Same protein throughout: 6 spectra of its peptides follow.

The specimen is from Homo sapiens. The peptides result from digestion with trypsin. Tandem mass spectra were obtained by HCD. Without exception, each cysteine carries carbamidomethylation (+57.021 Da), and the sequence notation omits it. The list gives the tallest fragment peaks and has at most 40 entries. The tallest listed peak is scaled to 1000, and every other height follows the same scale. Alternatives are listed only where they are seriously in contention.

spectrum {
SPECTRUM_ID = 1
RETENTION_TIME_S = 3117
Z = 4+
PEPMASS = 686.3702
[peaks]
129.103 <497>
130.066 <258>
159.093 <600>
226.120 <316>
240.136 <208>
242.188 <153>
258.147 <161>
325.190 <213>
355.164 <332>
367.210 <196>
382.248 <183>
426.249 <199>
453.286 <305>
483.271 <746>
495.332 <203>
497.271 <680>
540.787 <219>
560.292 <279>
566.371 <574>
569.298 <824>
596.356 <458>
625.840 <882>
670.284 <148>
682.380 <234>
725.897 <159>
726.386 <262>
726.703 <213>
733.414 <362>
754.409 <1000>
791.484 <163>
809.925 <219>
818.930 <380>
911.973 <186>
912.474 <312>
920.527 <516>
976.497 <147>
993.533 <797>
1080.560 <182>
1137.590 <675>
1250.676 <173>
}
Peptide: LKGPVAPQEWQ[+0.9840]GSLLGSPYHLGPGPR
Conf.: 0.99
Peak identities: 426.25 y4, 483.27 y5 +G, 596.36 y6 +L, 733.41 y7 +H, 367.21 y7(2+), 993.53 y9 +PY, 497.27 y9(2+), 1080.56 y10 +S, 540.79 y10(2+), 1137.59 y11 +G, 569.30 y11(2+), 1250.68 y12 +L, 625.84 y12(2+), 682.38 y13(2+) +L, 725.90 y14(2+) +S, 754.41 y15(2+) +G, 818.93 y16(2+) +Q[+0.9840], 911.97 y17(2+) +W, 976.50 y18(2+) +E, 242.19 b2 +LK, 495.33 b5 +GPV, 566.37 b6 +A, 791.48 b8 +PQ, 920.53 b9 +E, 560.29 y11-H2O(2+), 809.93 y16-H2O(2+), 226.12 internal-PQ, 240.14 internal-GSL-H2O, 258.15 internal-GSL, 325.19 internal-GPVA, 355.16 internal-PQE, 382.25 internal-KGPV, 670.28 internal-PQEWQ[+0.9840], 159.09 W immonium, 912.47 y17(2+) iso1

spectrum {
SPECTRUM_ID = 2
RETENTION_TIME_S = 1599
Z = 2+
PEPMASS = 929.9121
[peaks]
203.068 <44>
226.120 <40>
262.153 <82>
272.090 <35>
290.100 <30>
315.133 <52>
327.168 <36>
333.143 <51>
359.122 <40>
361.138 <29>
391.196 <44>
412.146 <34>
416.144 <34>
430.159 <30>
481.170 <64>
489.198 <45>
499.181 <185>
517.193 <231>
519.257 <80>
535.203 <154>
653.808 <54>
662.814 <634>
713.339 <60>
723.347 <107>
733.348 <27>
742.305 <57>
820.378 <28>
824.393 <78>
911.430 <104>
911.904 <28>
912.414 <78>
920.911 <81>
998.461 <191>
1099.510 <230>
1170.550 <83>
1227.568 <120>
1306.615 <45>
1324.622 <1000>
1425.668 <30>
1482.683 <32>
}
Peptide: SN[+0.9840]SSGTPGATSSTGFQESR
Conf.: 0.99
Peak identities: 262.15 y2 +SR, 391.20 y3 +E, 519.26 y4 +Q, 723.35 y6 +GF, 824.39 y7 +T, 911.43 y8 +S, 998.46 y9 +S, 1099.51 y10 +T, 1170.55 y11 +A, 1227.57 y12 +G, 1324.62 y13 +P, 662.81 y13(2+), 1425.67 y14 +T, 713.34 y14(2+), 1482.68 y15 +G, 203.07 b2 +SN[+0.9840], 290.10 b3 +S, 535.20 b6 +SGT, 1306.62 y13-H2O, 653.81 y13-H2O(2+), 272.09 b3-H2O, 359.12 b4-H2O, 416.14 b5-H2O, 517.19 b6-H2O, 742.31 b9-H2O, 920.91 prec-H2O(2+), 226.12 internal-PGA, 327.17 internal-TPGA, 333.14 internal-SSGT

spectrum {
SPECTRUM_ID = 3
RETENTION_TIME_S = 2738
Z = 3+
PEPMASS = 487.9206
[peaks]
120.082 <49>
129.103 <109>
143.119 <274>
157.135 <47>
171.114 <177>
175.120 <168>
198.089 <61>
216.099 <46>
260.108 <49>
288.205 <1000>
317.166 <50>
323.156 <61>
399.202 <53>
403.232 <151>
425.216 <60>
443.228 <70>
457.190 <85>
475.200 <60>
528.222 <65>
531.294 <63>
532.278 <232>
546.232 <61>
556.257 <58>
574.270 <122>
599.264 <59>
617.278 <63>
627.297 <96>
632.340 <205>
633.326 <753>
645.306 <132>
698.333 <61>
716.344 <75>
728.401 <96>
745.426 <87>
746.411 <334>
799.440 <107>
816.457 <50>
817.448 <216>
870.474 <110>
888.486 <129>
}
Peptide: VAGSAGMAALTQ[+0.9840]DIR
Conf.: 0.99
Peak identities: 175.12 y1 +R, 288.21 y2 +I, 403.23 y3 +D, 532.28 y4 +Q[+0.9840], 633.33 y5 +T, 317.17 y5(2+), 746.41 y6 +L, 817.45 y7 +A, 888.49 y8 +A, 171.11 b2 +VA, 443.23 b6, 574.27 b7 +M, 645.31 b8 +A, 716.34 b9 +A, 728.40 y6-H2O, 799.44 y7-H2O, 870.47 y8-H2O, 425.22 b6-H2O, 556.26 b7-H2O, 627.30 b8-H2O, 698.33 b9-H2O, 143.12 a2, 198.09 internal-AGS-H2O, 216.10 internal-AGS, 260.11 internal-AGM

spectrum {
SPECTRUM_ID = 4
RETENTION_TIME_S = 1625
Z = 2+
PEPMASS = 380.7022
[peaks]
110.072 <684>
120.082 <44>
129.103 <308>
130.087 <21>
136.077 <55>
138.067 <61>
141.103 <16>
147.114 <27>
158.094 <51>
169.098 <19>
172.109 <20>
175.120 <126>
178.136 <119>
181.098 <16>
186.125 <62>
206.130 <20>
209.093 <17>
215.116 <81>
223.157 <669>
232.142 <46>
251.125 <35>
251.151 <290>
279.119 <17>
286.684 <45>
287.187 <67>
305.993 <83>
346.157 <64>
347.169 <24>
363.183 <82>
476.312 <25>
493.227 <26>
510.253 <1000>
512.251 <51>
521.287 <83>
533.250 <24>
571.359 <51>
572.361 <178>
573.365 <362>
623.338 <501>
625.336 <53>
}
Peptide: HIFMGR
Conf.: 0.99
Peak identities: 175.12 y1 +R, 232.14 y2 +G, 363.18 y3 +M, 510.25 y4 +F, 623.34 y5 +I, 251.15 b2 +HI, 158.09 y1-NH3, 215.12 y2-NH3, 346.16 y3-NH3, 493.23 y4-NH3, 223.16 a2, 251.13 internal-FM-CO, 279.12 internal-FM, 110.07 H immonium, 120.08 F immonium

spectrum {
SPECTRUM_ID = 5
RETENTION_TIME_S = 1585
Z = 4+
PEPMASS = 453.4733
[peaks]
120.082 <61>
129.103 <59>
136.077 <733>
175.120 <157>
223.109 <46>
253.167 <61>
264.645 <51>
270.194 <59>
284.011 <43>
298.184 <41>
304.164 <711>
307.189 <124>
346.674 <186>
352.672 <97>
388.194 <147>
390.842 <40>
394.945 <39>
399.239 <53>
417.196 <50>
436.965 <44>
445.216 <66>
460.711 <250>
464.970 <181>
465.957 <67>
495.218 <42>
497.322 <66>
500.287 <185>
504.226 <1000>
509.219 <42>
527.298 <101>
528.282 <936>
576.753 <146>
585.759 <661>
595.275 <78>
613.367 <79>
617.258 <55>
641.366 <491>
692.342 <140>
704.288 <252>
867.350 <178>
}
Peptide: LRQ[+0.9840]EIYSSEERDER
Conf.: 0.99
Peak identities: 175.12 y1 +R, 304.16 y2 +E, 352.67 y5(2+) +ERD, 417.20 y6(2+) +E, 460.71 y7(2+) +S, 504.23 y8(2+) +S, 585.76 y9(2+) +Y, 390.84 y9(3+), 270.19 b2 +LR, 399.24 b3 +Q[+0.9840], 528.28 b4 +E, 264.65 b4(2+), 641.37 b5 +I, 495.22 y8-H2O(2+), 576.75 y9-H2O(2+), 253.17 b2-NH3, 500.29 a4, 613.37 a5, 136.08 Y immonium

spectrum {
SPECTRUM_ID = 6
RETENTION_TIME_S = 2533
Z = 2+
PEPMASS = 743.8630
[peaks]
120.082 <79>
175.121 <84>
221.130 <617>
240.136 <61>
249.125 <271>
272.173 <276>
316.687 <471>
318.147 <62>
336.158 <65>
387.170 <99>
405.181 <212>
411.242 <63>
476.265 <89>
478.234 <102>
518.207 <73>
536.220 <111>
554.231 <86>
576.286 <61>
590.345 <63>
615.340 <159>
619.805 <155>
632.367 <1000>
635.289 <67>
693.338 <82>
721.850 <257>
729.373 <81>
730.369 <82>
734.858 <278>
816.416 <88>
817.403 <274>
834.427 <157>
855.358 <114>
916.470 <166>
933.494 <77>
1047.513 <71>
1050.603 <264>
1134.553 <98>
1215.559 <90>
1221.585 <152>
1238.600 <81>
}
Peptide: TFSSMVSN[+0.9840]GFRPR
Conf.: 0.99
Peak identities: 175.12 y1 +R, 272.17 y2 +P, 632.37 y5 +GFR, 834.43 y7 +SN[+0.9840], 933.49 y8 +V, 576.29 y10(2+) +SM, 1238.60 y11 +S, 619.81 y11(2+), 693.34 y12(2+) +F, 249.13 b2 +TF, 336.16 b3 +S, 554.23 b5 +SM, 855.36 b8 +VSN[+0.9840], 1215.56 b11 +GFR, 615.34 y5-NH3, 730.37 y6-NH3, 816.42 y7-H2O, 817.40 y7-NH3, 916.47 y8-NH3, 1047.51 y9-NH3, 1134.55 y10-NH3, 1221.59 y11-NH3, 318.15 b3-H2O, 405.18 b4-H2O, 536.22 b5-H2O, 635.29 b6-H2O, 221.13 a2, 734.86 prec-H2O(2+), 120.08 F immonium

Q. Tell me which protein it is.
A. Transferrin receptor protein 2 (TFR2, Q9UP52).

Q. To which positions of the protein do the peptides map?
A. VAGSAGMAALTQDIR (166-180), LKGPVAPQEWQGSLLGSPYHLGPGPR (371-396), TFSSMVSNGFRPR (456-468), LRQEIYSSEERDER (688-701), HIFMGR (731-736), SNSSGTPGATSSTGFQESR (753-771).

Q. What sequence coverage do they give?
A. 93/801 residues (12%).